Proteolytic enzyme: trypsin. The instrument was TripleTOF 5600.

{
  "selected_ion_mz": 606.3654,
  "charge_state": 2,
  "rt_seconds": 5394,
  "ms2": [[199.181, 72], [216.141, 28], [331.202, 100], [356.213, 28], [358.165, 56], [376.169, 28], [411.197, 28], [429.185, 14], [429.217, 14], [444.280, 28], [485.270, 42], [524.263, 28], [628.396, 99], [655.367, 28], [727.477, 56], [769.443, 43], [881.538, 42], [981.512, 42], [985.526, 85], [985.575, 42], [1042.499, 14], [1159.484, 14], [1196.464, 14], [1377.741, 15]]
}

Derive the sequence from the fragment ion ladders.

Precursor at m/z 606.3654 and 2+, hence neutral mass 1210.716 Da.

y ions read from the C-terminal end; the starting point is water plus a proton (19.018):
y? 331.202: +312.184 = maybe R + R
y? 444.280: +113.078 = L/I
y? 628.396: +184.116 = a mass that would fit A + L/I
y? 727.477: +99.081 = V
y? 985.575: +258.098 = maybe E + E
Subtract the last y ion from the whole peptide (MH+): 226.15 = maybe L/I + L/I

Stepping through the b ions from the N-terminus, beginning from a proton (1.007):
b? 356.213: +355.206 = a gap of unknown composition
b? 485.270: +129.057 = E
b? 655.367: +170.097 = a mass that would fit A + V, or G + L/I
b? 881.538: +226.171 = maybe L/I + L/I
From the last b ion up to MH+ less water: 312.17 = a gap of unknown composition

From b 356.213, y 985.575 and the neutral mass: 129.06 = E
From b 655.367, y 628.396 and the neutral mass: 71.03 = A
From b 655.367, y 444.280 and the neutral mass: 113.08 = L/I

So far the sequence reads [gap 226.15]EEVALL[gap 312.184], with masses in place of the unread parts. Read L as L or I.

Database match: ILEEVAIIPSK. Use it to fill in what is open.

IL accounts for the 226.15 gap (calc. 226.168).
PSK accounts for the 312.184 gap (calc. 312.180).
Whole peptide: calculated 1210.717 Da, measured 1210.716.

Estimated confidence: high
Matched peaks: y3 = 331.202 | y4 = 444.280 | y6 = 628.396 | y7 = 727.477 | y9 = 985.575 | b3 = 356.213 | b4 = 485.270 | b6 = 655.367 | b8 = 881.538 | a2 = 199.181 | internal EEV = 358.165